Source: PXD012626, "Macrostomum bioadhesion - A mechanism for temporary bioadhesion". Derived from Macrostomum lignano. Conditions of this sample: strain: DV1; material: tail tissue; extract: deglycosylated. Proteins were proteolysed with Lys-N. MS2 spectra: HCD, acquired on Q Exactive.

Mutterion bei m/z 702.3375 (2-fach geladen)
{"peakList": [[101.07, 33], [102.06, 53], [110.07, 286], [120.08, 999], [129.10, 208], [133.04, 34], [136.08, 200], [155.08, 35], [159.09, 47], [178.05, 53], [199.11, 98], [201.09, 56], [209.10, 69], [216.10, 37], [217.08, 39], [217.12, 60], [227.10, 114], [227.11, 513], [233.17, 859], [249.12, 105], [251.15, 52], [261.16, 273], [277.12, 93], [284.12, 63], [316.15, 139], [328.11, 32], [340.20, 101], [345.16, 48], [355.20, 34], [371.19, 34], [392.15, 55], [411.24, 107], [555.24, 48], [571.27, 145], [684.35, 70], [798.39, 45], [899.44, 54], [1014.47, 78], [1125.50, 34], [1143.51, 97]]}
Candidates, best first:
- LFEDTNLC[Carbamidomethyl]AIHA, 0.99
Modifications: carbamidomethylation on C8; Molecular formula: C61H94N16O20S; Calculated mass: 1402.6551 Da; Intensity explained: 77%; Neutral mass: 1402.660 Da; Stretches of unproven order: L1-F2, H11-A12
Interpreted peaks:
imm. E: 102.06
imm. H: 110.07
imm. F: 120.08
imm. C(cam): 133.04
y2-H2O: 209.10
internal-TN: 216.10
internal-DT: 217.08
y2: 227.11
a2: 233.17
internal-FE-CO: 249.12
internal-IH: 251.15
b2: 261.16
internal-FE: 277.12
y3: 340.20
internal-LC[Carbamidomethyl]A: 345.16
internal-FED: 392.15
y4: 411.24
y5: 571.27
y6: 684.35
y7: 798.39
y8: 899.44
y9: 1014.47
y10-H2O: 1125.50
y10: 1143.51